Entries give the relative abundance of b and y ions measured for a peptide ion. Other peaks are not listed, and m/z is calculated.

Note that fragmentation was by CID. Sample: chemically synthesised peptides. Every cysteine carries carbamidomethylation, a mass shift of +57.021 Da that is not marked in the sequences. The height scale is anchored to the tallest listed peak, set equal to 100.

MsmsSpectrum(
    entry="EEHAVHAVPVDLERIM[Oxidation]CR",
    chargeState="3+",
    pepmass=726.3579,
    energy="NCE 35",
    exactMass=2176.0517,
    peaks=[(234.098,1,"b4^2"),(259.092,1,"b2"),(298.138,1,"y4^2"),(335.150,2,"y2"),(352.162,2,"b6^2"),(376.189,6,"y5^2"),(396.151,8,"b3"),(437.214,2,"b8^2"),(467.188,21,"b4"),(482.185,2,"y3"),(485.741,1,"b9^2"),(497.252,25,"y7^2"),(535.275,2,"b10^2"),(566.257,20,"b5"),(592.788,3,"b11^2"),(595.269,8,"y4"),(604.300,2,"y9^2"),(649.330,3,"b12^2"),(652.826,12,"y10^2"),(702.360,18,"y11^2"),(703.316,16,"b6"),(737.879,22,"y12^2"),(751.370,2,"y5"),(774.353,32,"b7"),(791.902,2,"b14^2"),(806.408,100,"y13^2"),(848.444,1,"b15^2"),(855.943,53,"y14^2"),(873.421,6,"b8"),(880.413,1,"y6"),(891.461,25,"y15^2"),(959.991,5,"y16^2"),(970.474,2,"b9"),(993.497,3,"y7"),(1001.977,2,"b17^2"),(1024.512,1,"y17^2"),(1069.542,1,"b10"),(1108.524,1,"y8"),(1184.569,6,"b11"),(1207.592,1,"y9"),(1297.654,1,"b12"),(1304.645,1,"y10"),(1426.696,1,"b13")]
)

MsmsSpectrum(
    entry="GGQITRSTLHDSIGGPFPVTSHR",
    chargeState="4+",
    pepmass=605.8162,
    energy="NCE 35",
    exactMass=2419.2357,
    peaks=[(175.119,1,"y1"),(200.109,1,"y3^2"),(200.447,1,"y5^3"),(232.798,1,"y6^3"),(243.109,1,"b3"),(300.167,3,"y5^2"),(307.174,12,"b6^2"),(312.178,3,"y2"),(314.171,1,"y8^3"),(333.179,2,"y9^3"),(348.693,32,"y6^2"),(351.193,1,"b10^3"),(356.193,1,"b4"),(399.210,5,"y3"),(401.214,1,"b8^2"),(418.546,2,"b12^3"),(422.227,2,"y7^2"),(456.241,1,"b13^3"),(457.233,2,"y13^3"),(457.241,2,"b5"),(475.248,4,"b14^3"),(494.255,3,"b15^3"),(499.264,5,"y9^2"),(500.258,33,"y4"),(502.920,8,"y14^3"),(526.606,18,"b16^3"),(527.775,6,"y10^2"),(540.615,5,"y15^3"),(574.297,3,"y16^3"),(584.317,12,"y11^2"),(599.326,17,"y5"),(627.315,1,"b12^2"),(627.833,7,"y12^2"),(655.341,3,"y18^3"),(674.685,2,"b20^3"),(683.857,20,"b13^2"),(685.347,8,"y13^2"),(696.379,46,"y6"),(700.374,1,"b7"),(703.696,3,"b21^3"),(712.368,8,"b14^2"),(726.719,6,"y20^3"),(740.879,94,"b15^2"),(749.382,3,"b22^3"),(753.876,1,"y14^2"),(769.405,6,"y21^3"),(788.412,4,"y22^3"),(789.405,4,"b16^2"),(801.421,2,"b8"),(810.418,1,"y15^2"),(843.447,3,"y7"),(862.939,100,"b17^2"),(911.466,1,"b18^2"),(914.505,3,"b9"),(940.500,1,"y8"),(961.000,1,"b19^2"),(997.521,1,"y9"),(1011.524,1,"b20^2"),(1051.564,1,"b10"),(1054.543,1,"y10"),(1123.569,1,"b22^2"),(1253.623,1,"b12"),(1423.729,1,"b14")]
)

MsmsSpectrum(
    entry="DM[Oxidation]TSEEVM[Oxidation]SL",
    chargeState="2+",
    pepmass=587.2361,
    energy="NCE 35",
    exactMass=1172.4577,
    peaks=[(219.134,38,"y2"),(263.070,8,"b2"),(364.117,9,"b3"),(366.169,63,"y3"),(451.149,7,"b4"),(465.238,92,"y4"),(580.192,8,"b5"),(594.280,10,"y5"),(709.234,78,"b6"),(723.323,13,"y6"),(808.303,75,"b7"),(810.355,12,"y7"),(911.403,5,"y8"),(955.338,100,"b8"),(1042.370,27,"b9")]
)

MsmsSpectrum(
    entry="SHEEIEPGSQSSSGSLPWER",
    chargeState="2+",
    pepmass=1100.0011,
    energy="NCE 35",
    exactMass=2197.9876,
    peaks=[(354.141,5,"b3"),(483.183,11,"b4"),(490.241,1,"y3"),(547.741,1,"b10^2"),(553.267,1,"y10^2"),(587.294,32,"y4"),(591.257,1,"b11^2"),(596.267,20,"b5"),(617.297,1,"y11^2"),(678.289,1,"b13^2"),(689.323,1,"y13^2"),(700.378,6,"y5"),(725.310,51,"b6"),(737.850,6,"y14^2"),(750.316,1,"b15^2"),(787.410,5,"y6"),(802.371,1,"y15^2"),(822.363,5,"b7"),(844.431,8,"y7"),(879.384,5,"b8"),(923.434,2,"y17^2"),(931.463,6,"y8"),(948.424,4,"b18^2"),(966.416,3,"b9"),(1012.945,2,"b19^2"),(1018.495,8,"y9"),(1056.485,7,"y19^2"),(1105.527,2,"y10"),(1181.507,2,"b11"),(1233.586,4,"y11"),(1268.539,3,"b12"),(1320.618,4,"y12"),(1355.571,3,"b13"),(1377.639,3,"y13"),(1412.592,1,"b14"),(1474.692,100,"y14"),(1499.625,2,"b15"),(1603.735,24,"y15"),(1612.708,13,"b16"),(1709.761,1,"b17"),(1716.819,5,"y16"),(1845.861,3,"y17"),(1895.841,1,"b18"),(1974.904,2,"y18")]
)

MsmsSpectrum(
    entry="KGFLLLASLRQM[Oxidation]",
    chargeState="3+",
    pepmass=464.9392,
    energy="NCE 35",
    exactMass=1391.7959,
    peaks=[(166.053,28,"y1"),(167.100,3,"b3^2"),(186.124,1,"b2"),(280.184,6,"b5^2"),(282.152,12,"y4^2"),(294.112,27,"y2"),(325.668,56,"y5^2"),(333.192,5,"b3"),(336.726,28,"b6^2"),(361.187,61,"y6^2"),(372.244,74,"b7^2"),(415.760,47,"b8^2"),(417.729,19,"y7^2"),(446.276,63,"b4"),(450.213,100,"y3"),(472.302,6,"b9^2"),(474.271,3,"y8^2"),(550.353,87,"b10^2"),(559.360,79,"b5"),(563.297,44,"y4"),(604.347,6,"y10^2"),(614.382,50,"b11^2"),(650.329,73,"y5"),(672.444,82,"b6"),(721.366,26,"y6"),(743.481,34,"b7"),(830.513,15,"b8"),(834.450,2,"y7"),(943.598,1,"b9"),(947.534,1,"y8")]
)

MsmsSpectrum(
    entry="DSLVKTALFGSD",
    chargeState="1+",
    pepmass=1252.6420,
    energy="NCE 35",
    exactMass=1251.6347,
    peaks=[(415.219,13,"b4"),(425.167,4,"y4"),(538.251,5,"y5"),(543.314,20,"b5"),(609.288,4,"y6"),(644.361,15,"b6"),(710.336,9,"y7"),(715.398,24,"b7"),(828.483,46,"b8"),(838.430,47,"y8"),(937.499,20,"y9"),(975.551,100,"b9"),(1032.572,32,"b10"),(1050.583,9,"y10"),(1119.604,88,"b11"),(1137.615,94,"y11")]
)

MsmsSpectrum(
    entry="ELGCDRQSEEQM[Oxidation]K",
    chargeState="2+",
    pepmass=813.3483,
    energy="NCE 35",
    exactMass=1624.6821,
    peaks=[(243.134,1,"b2"),(294.148,16,"y2"),(300.155,4,"b3"),(422.207,12,"y3"),(526.245,8,"y8^2"),(551.249,34,"y4"),(575.213,18,"b5"),(666.778,26,"b11^2"),(680.292,7,"y5"),(692.285,38,"y11^2"),(731.314,31,"b6"),(740.296,6,"b12^2"),(748.827,100,"y12^2"),(767.324,31,"y6"),(859.373,10,"b7"),(895.383,11,"y7"),(946.405,23,"b8"),(1051.484,54,"y8"),(1075.447,76,"b9"),(1166.511,8,"y9"),(1204.490,80,"b10"),(1326.541,3,"y10"),(1332.548,48,"b11"),(1383.563,4,"y11"),(1479.584,10,"b12")]
)

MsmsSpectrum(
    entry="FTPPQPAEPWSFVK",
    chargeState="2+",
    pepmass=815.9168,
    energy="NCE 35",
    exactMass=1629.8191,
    peaks=[(246.181,1,"y2"),(249.123,1,"b2"),(346.176,1,"b3"),(393.250,1,"y3"),(443.229,1,"b4"),(480.282,1,"y4"),(482.250,1,"y8^2"),(530.777,1,"y9^2"),(571.287,1,"b5"),(594.806,1,"y10^2"),(643.332,1,"y11^2"),(666.361,1,"y5"),(668.340,1,"b6"),(691.859,100,"y12^2"),(739.377,1,"b7"),(742.383,1,"y13^2"),(763.414,1,"y6"),(868.420,1,"b8"),(892.456,1,"y7"),(963.493,1,"y8"),(1060.546,3,"y9"),(1151.552,1,"b10"),(1188.605,1,"y10"),(1238.584,1,"b11"),(1285.658,1,"y11"),(1382.710,1,"y12"),(1385.652,1,"b12"),(1483.758,1,"y13"),(1484.721,1,"b13")]
)

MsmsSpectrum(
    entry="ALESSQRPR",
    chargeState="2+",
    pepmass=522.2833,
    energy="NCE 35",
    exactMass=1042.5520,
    peaks=[(175.119,8,"y1"),(185.128,11,"b2"),(272.172,43,"y2"),(278.669,17,"y4^2"),(314.171,4,"b3"),(322.185,4,"y5^2"),(365.701,100,"y6^2"),(386.701,3,"b7^2"),(401.203,2,"b4"),(428.273,8,"y3"),(430.223,23,"y7^2"),(435.227,2,"b8^2"),(486.765,10,"y8^2"),(488.235,2,"b5"),(556.331,9,"y4"),(616.294,2,"b6"),(643.363,5,"y5"),(730.395,12,"y6"),(772.395,34,"b7"),(859.438,7,"y7"),(869.448,8,"b8"),(972.522,1,"y8")]
)

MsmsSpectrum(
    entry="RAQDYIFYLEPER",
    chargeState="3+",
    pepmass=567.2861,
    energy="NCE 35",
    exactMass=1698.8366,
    peaks=[(175.119,2,"y1"),(201.111,1,"y3^2"),(228.146,1,"b2"),(236.119,1,"b4^2"),(265.632,1,"y4^2"),(304.162,2,"y2"),(317.651,1,"b5^2"),(322.174,8,"y5^2"),(356.204,1,"b3"),(374.193,10,"b6^2"),(401.214,73,"y3"),(403.706,26,"y6^2"),(447.727,26,"b7^2"),(471.231,3,"b4"),(477.240,44,"y7^2"),(529.259,86,"b8^2"),(530.257,90,"y4"),(533.782,3,"y8^2"),(585.801,96,"b9^2"),(615.314,1,"y9^2"),(634.294,14,"b5"),(643.341,46,"y5"),(650.322,100,"b10^2"),(698.848,1,"b11^2"),(747.378,39,"b6"),(763.370,3,"b12^2"),(772.375,1,"y12^2"),(806.404,25,"y6"),(894.447,31,"b7"),(953.473,13,"y7"),(1057.510,18,"b8"),(1066.557,1,"y8"),(1170.594,1,"b9"),(1299.637,1,"b10"),(1344.647,1,"y10")]
)

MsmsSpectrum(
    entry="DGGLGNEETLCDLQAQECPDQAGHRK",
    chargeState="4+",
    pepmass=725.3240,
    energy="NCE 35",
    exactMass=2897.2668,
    peaks=[(230.077,4,"b3"),(249.151,1,"y4^2"),(271.144,1,"y7^3"),(303.214,1,"y2"),(303.495,1,"y8^3"),(343.161,6,"b4"),(348.699,2,"y6^2"),(356.838,3,"y9^3"),(400.183,3,"b5"),(406.212,2,"y7^2"),(440.273,4,"y3"),(442.539,3,"y11^3"),(454.738,4,"y8^2"),(466.218,3,"y12^3"),(497.294,6,"y4"),(508.904,8,"y13^3"),(514.226,4,"b6"),(534.754,11,"y9^2"),(546.599,10,"y14^3"),(568.331,3,"y5"),(599.275,26,"y10^2"),(638.284,34,"y16^3"),(643.268,7,"b7"),(663.304,41,"y11^2"),(675.979,33,"y17^3"),(696.390,16,"y6"),(698.823,95,"y12^2"),(709.662,32,"y18^3"),(752.676,6,"y19^3"),(762.852,94,"y13^2"),(772.311,11,"b8"),(795.690,6,"y20^3"),(811.417,4,"y7"),(819.394,27,"y14^2"),(852.712,100,"y22^3"),(873.358,18,"b9"),(876.908,55,"y15^2"),(890.406,15,"y23^3"),(908.470,4,"y8"),(909.413,11,"y24^3"),(956.923,76,"y16^2"),(986.443,22,"b10"),(1013.465,7,"y17^2"),(1063.989,7,"y18^2"),(1068.500,1,"y9"),(1128.510,3,"y19^2"),(1146.473,5,"b11"),(1197.543,1,"y10"),(1261.500,23,"b12"),(1278.564,1,"y22^2"),(1298.537,1,"b24^2"),(1325.602,1,"y11"),(1363.616,1,"y24^2"),(1374.584,3,"b13"),(1376.588,1,"b25^2"),(1502.643,1,"b14"),(1573.680,1,"b15")]
)

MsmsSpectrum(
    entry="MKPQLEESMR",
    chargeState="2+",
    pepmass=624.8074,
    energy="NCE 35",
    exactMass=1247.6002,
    peaks=[(175.119,1,"y1"),(260.143,10,"b2"),(299.673,1,"b5^2"),(306.159,2,"y2"),(326.142,1,"y5^2"),(357.195,2,"b3"),(364.194,2,"b6^2"),(393.191,4,"y3"),(472.231,1,"b8^2"),(485.254,2,"b4"),(495.240,85,"y8^2"),(522.234,6,"y4"),(537.752,5,"b9^2"),(559.287,13,"y9^2"),(651.277,7,"y5"),(727.381,2,"b6"),(764.361,8,"y6"),(856.423,1,"b7"),(892.419,2,"y7"),(943.455,1,"b8"),(989.472,100,"y8"),(1074.496,2,"b9"),(1117.567,1,"y9")]
)